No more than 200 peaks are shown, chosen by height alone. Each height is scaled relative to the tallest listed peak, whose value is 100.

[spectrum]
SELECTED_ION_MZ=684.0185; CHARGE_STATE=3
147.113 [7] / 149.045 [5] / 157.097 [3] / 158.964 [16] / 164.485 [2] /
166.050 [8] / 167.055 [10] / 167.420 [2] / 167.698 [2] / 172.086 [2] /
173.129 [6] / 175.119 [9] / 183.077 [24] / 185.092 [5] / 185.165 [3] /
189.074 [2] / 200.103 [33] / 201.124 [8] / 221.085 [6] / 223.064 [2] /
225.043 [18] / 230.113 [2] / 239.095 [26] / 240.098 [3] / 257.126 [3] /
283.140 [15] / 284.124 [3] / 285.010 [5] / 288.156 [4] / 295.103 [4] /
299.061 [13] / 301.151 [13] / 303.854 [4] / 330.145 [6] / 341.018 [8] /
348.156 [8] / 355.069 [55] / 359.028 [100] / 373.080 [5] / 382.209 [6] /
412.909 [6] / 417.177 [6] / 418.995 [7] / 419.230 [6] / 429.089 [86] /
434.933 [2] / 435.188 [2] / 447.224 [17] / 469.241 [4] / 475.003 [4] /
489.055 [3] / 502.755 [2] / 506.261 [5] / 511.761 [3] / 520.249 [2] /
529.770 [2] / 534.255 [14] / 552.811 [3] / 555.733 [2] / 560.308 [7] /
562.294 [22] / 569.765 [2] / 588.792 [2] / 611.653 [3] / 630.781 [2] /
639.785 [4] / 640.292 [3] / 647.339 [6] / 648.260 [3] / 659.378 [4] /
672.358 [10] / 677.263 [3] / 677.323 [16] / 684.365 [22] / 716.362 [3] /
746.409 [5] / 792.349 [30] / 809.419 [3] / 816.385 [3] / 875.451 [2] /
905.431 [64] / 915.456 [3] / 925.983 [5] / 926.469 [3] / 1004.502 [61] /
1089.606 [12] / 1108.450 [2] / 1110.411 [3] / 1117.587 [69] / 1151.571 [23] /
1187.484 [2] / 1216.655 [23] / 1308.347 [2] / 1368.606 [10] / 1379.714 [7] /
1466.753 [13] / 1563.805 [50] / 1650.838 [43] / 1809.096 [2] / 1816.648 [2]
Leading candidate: AQTVSPSYVIVIDDGSKDR
Estimated confidence: firm
Molecular formula: C88H144N24O32; Error: -2.0 ppm; Bonds covered: 14 of 18; From protein: Glycosyltransferase 2-like domain-containing protein (NVIE_008700, A0A060HPF0); Position in protein: 26-44; Taxon: Nitrososphaera viennensis; Precursor neutral mass: 2049.034 Da
Matched peaks: 157.097 SP-CO internal, 173.129 TV-CO internal, 175.119 y1, 183.077 b2-NH3, 185.092 SP internal, 200.103 b2, 201.124 TV internal, 230.113 QT internal, 283.140 b3-H2O, 284.124 b3-NH3, 288.156 TVS internal, 301.151 b3, 330.145 PSY-H2O internal, 348.156 PSY internal, 382.209 b4-H2O, 435.188 SPSY internal, 447.224 PSYV internal, 469.241 b5-H2O, 502.755 y9^2, 560.308 PSYVI internal, 562.294 y5, 659.378 PSYVIV internal, 677.323 y6, 792.349 y7, 816.385 b8-H2O, 875.451 y16^2, 905.431 y8, 915.456 b9-H2O, 925.983 y17^2, 1004.502 y9, 1117.587 y10, 1216.655 y11, 1379.714 y12, 1466.753 y13, 1563.805 y14, 1650.838 y15

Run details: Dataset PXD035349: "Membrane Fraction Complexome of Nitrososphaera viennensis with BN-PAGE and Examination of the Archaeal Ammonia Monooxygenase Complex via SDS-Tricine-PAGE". Species: Nitrososphaera viennensis EN76. Conditions of this sample: strain: EN76; material: membrane fraction; medium: freshwater medium with ammonium chloride and pyruvate; setting: continuous bioreactor culture; extract: n-dodecyl-beta-D-maltoside solubilised membrane proteins, gel bands. The protease used was trypsin. Recorded on Q Exactive HF. Multiply charged fragments may be listed at their singly charged m/z, since the data were charge-deconvoluted.